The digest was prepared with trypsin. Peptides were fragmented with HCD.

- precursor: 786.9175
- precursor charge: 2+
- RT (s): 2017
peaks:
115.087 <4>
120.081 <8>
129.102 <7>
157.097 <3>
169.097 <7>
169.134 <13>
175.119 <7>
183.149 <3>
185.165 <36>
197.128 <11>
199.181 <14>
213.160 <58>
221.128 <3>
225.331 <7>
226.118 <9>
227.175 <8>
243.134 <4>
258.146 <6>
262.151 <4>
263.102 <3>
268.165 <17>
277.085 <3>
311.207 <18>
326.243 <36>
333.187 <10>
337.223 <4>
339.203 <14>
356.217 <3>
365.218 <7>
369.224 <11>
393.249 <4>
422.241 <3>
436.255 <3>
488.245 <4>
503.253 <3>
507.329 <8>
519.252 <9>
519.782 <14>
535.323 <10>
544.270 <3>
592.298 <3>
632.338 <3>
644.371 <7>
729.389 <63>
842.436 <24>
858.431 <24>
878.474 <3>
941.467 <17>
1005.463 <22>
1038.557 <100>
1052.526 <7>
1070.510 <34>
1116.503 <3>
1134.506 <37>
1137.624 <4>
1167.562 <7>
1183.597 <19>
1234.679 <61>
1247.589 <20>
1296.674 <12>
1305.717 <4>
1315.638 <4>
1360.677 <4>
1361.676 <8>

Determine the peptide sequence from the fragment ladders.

For the precursor at m/z 786.9175 in charge state 2+, the neutral mass is 1571.820 Da.

With water plus a proton (19.018) as the starting point, the y ladder from the C-terminus reads:
y1 175.119: +156.101 = R
y2 262.151: +87.032 = S
y3 333.187: +71.036 = A
y(n) 519.252: +186.065 = a gap (could be W, or A + D, or E + G, in either order)
y(n) 632.338: +113.086 = L/I
y(n) 729.389: +97.051 = P
y(n) 858.431: +129.042 = E
y(n) 1005.463: +147.032 = M(+15.99)
y(n) 1134.506: +129.043 = E
y(n) 1247.589: +113.083 = L/I
y(n) 1360.677: +113.088 = L/I
The gap from the last y ion to the whole peptide (MH+) is 212.15, which corresponds to a gap (could be L/I + V, in either order)

Series: b; read from: N-terminus; start: a proton (1.007):
b2 213.160: +212.153 = a gap (could be L/I + V, in either order)
b3 326.243: +113.083 = L/I

The steps fix [212.153]LLEM[+15.9949]EPL[186.065]ASR, where a mass stands for residues that they leave open. Read L as L or I.

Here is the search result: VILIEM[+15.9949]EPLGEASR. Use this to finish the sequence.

VI accounts for the 212.153 gap (calc. 212.152).
GE accounts for the 186.065 gap (calc. 186.064).
Its calculated mass is 1571.823 Da, and the precursor gives 1571.820.

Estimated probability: 99%
Matched peaks:
175.12,y_1+
185.17,a_2+
213.16,b_2+
262.15,y_2+
268.17,internal PLG
326.24,b_3+
333.19,y_3+
356.22,internal LIE
503.25,internal LIEM[+15.9949]
519.25,y_5+
632.34,y_6+
729.39,y_7+
858.43,y_8+
941.47,y_9-CH4SO+
1005.46,y_9+
1070.51,y_10-CH4SO+
1116.50,y_10-H2O+
1134.51,y_10+
1183.60,y_11-CH4SO+
1247.59,y_11+
1296.67,y_12-CH4SO+
1360.68,y_12+